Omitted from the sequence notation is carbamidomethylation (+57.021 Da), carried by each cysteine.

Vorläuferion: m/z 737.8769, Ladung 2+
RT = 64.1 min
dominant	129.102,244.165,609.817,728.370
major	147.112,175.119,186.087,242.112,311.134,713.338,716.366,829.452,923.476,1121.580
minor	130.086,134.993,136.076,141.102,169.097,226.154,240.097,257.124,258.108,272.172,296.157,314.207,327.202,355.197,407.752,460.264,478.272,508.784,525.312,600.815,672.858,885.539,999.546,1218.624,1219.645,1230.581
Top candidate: ANAPPTPLPMHSNK, probability 90%
Chemical formula: C64H103N19O19S
Intensity explained: 40%
Bonds covered: 6 of 13
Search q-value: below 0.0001
Protein match: WAS/WASL-interacting protein family member 2 (WIPF2, G7NI88)
Observed mass: 1473.739 Da
Residues whose order the peaks leave open: A1-N2, P5-T6, P7-L8, P9-N13
Peak annotations:
  129.102 y1-18
  130.086 y1-17
  147.112 y1
  186.087 b2
  240.097 b3-17
  257.124 b3
  600.815 y11-18^2
  609.817 y11^2
  713.338 y6
  923.476 y8
  1121.580 y10
  1218.624 y11

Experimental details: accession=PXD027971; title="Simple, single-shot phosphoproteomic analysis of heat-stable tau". Species listed for the study: Macaca mulatta and Rattus norvegicus. Conditions of this sample: material: dorsolateral prefrontal cortex; time: 28.6 years of age; age group: aged; extract: heat-stable fraction, total lysate (unenriched). The proteins underwent trypsin digestion. Data were collected on Q Exactive.